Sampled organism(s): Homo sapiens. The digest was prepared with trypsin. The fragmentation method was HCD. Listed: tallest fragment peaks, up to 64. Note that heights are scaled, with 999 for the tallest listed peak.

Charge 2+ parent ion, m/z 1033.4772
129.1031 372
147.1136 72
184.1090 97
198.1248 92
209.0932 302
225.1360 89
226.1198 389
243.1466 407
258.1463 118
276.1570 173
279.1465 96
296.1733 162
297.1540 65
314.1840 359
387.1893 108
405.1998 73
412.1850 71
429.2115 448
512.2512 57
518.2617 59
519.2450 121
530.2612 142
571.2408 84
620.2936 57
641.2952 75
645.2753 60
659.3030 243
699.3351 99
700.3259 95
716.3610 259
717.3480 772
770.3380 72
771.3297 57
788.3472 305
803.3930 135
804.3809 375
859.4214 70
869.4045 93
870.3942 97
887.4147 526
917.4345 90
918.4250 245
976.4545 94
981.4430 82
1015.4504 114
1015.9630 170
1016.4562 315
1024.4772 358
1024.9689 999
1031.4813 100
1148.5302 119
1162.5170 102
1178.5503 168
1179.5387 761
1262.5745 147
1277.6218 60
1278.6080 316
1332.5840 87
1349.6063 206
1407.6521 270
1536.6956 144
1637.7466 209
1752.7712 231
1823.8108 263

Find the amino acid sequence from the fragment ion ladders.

The precursor, m/z 1033.4772 with charge state 2+, has neutral mass 2064.940 Da.

The y-ion series, read from the C-terminus, with a start of 19.018 (water plus a proton):
y1 147.1136: +128.0958 = K
y2 276.1570: +129.0434 = E
y3 405.1998: +129.0428 = perhaps E
y4 519.2450: +114.0452 = N
y5 620.2936: +101.0486 = T
y6 717.3480: +97.0544 = P
y7 804.3809: +87.0329 = S
y8 918.4250: +114.0441 = N
y10 1179.5387: +261.1137 = possibly F + N (order not shown)
y11 1278.6080: +99.0693 = V
y12 1407.6521: +129.0441 = E
y13 1536.6956: +129.0435 = E
y14 1637.7466: +101.0510 = T
y15 1752.7712: +115.0246 = D
y16 1823.8108: +71.0396 = A
Going from the last y ion to the whole peptide (MH+): 242.14 = possibly E + L/I, or K + N (order not shown)

Here is the b series, read from the N-terminus and starting from a proton (1.007):
b2 243.1466: +242.1393 = possibly E + L/I, or K + N (order not shown)
b3 314.1840: +71.0374 = A
b4 429.2115: +115.0275 = D
b5 530.2612: +101.0497 = T
b6 659.3030: +129.0418 = E
b7 788.3472: +129.0442 = E
b8 887.4147: +99.0675 = V
b10 1148.5302: +261.1155 = possibly F + N (order not shown)
b11 1262.5745: +114.0443 = N
b12 1349.6063: +87.0318 = S

Sequence with mass gaps: [242.1393 Da]ADTEEV[261.1155 Da]NSPTN[129.0428 Da]EK.

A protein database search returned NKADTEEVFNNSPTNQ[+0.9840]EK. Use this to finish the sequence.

NK accounts for the 242.1393 gap (calc. 242.138).
FN accounts for the 261.1155 gap (calc. 261.111).
Q[+0.9840] accounts for the 129.0428 gap (calc. 129.043).
The whole peptide comes to 2064.924 Da, against 2064.940 measured.

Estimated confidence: strong, 95%
Fragment matches:
- y1-H2O, 129.1031
- y1, 147.1136
- b2-H2O, 225.1360
- b2-NH3, 226.1198
- b2, 243.1466
- y2-H2O, 258.1463
- y2, 276.1570
- b3-H2O, 296.1733
- b3-NH3, 297.1540
- b3, 314.1840
- y3-H2O, 387.1893
- y3, 405.1998
- b4-NH3, 412.1850
- b4, 429.2115
- b5-H2O, 512.2512
- y4, 519.2450
- b5, 530.2612
- internal-PTNQ[+0.9840]E, 571.2408
- y5, 620.2936
- b6-H2O, 641.2952
- b6, 659.3030
- y6-H2O, 699.3351
- y6-NH3, 700.3259
- y6, 717.3480
- b7-H2O, 770.3380
- b7-NH3, 771.3297
- b7, 788.3472
- y7, 804.3809
- a8, 859.4214
- b8-H2O, 869.4045
- b8-NH3, 870.3942
- b8, 887.4147
- y8, 918.4250
- y17²⁺, 976.4545
- y9-NH3, 1015.4504
- parent-H2O²⁺, 1024.4772
- parent-NH3²⁺, 1024.9689
- b10, 1148.5302
- y10-NH3, 1162.5170
- y10, 1179.5387
- b11, 1262.5745
- y11, 1278.6080
- b12-NH3, 1332.5840
- b12, 1349.6063
- y12, 1407.6521
- y13, 1536.6956
- y14, 1637.7466
- y15, 1752.7712
- y16, 1823.8108